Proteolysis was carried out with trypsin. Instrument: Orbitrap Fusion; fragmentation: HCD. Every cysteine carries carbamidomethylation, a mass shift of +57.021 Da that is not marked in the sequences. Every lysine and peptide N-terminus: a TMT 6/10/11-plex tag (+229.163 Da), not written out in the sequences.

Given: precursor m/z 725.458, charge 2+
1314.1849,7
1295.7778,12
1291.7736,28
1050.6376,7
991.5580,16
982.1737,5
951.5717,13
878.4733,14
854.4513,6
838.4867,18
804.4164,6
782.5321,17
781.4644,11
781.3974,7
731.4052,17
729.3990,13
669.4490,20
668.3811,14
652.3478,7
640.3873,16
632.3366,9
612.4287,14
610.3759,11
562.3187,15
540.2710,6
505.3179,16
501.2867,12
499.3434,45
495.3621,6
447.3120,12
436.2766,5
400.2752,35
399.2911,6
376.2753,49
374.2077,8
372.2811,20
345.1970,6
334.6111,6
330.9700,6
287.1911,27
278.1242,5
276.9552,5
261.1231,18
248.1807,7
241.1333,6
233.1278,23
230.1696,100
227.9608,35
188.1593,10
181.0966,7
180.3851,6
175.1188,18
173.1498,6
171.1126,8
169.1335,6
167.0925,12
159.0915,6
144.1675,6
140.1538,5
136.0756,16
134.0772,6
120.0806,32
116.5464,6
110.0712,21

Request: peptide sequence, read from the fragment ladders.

The precursor has m/z 725.458 and charge 2+, which gives a neutral mass of 1448.901 Da.

Start at 19.018 (water plus a proton) and follow the y series from the C-terminus:
y1 376.2753: +357.2575 = K(+229.16)
y2 505.3179: +129.0426 = E
y3 668.3811: +163.0632 = Y
y4 781.4644: +113.0833 = L/I
y5 838.4867: +57.0223 = G
y6 951.5717: +113.0850 = L/I
y7 1050.6376: +99.0659 = V
The gap from the last y ion to the whole peptide (MH+) is 399.27, which corresponds to tentatively A + V, or G + L/I, after taking off the terminal +229.16, order unknown

The b ions, taken from the N-terminus, build up from a proton (1.007):
b1 287.1911: +286.1838 = G with the terminal +229.16
b2 400.2752: +113.0841 = L/I
b3 499.3434: +99.0682 = V
b4 612.4287: +113.0853 = L/I
b5 669.4490: +57.0203 = G
b6 782.5321: +113.0831 = L/I
Last b ion to MH+ minus water: 649.37 = a stretch of undetermined residues

The sequence assigned to this spectrum is GIVLGLYEK, and its computed mass is 1448.901 Da. The masses do not tell L from I, so that choice is not read from the ladders.

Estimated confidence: almost certain
Peak labels: 136.0756 [imm(Y)] | 230.1696 [tag ion] | 287.1911 [b_1] | 372.2811 [a_2] | 376.2753 [y_1] | 400.2752 [b_2] | 499.3434 [b_3] | 505.3179 [y_2] | 612.4287 [b_4] | 668.3811 [y_3] | 669.4490 [b_5] | 781.4644 [y_4] | 782.5321 [b_6] | 838.4867 [y_5] | 951.5717 [y_6] | 1050.6376 [y_7]